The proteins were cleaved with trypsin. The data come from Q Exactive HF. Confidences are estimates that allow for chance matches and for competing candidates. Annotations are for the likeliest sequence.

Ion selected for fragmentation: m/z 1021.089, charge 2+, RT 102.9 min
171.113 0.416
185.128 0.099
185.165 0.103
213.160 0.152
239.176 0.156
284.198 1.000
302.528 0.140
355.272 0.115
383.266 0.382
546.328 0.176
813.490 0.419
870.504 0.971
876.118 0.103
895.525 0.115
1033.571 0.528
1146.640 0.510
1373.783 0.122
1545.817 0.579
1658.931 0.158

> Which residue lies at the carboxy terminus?
Lysine [K].

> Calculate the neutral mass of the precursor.
2040.163 Da, from (m/z − 1.00728) × 2.

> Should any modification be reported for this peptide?
No, none to report.

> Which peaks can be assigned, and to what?
  546.328 y5
  813.490 y8
  870.504 y9
  1033.571 y10
  1146.640 y11
  1373.783 y13
  1545.817 y15
  1658.931 y16
  171.113 b2
  284.198 b3
  383.266 b4
  895.525 b9
  355.272 a4
  185.128 internal AL
  185.165 internal LV-CO
  213.160 internal LV

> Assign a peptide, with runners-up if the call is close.
VALVLGDNLLYGPGLGTQLK (prob. 99%)

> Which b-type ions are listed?
b2, b3, b4 and b9.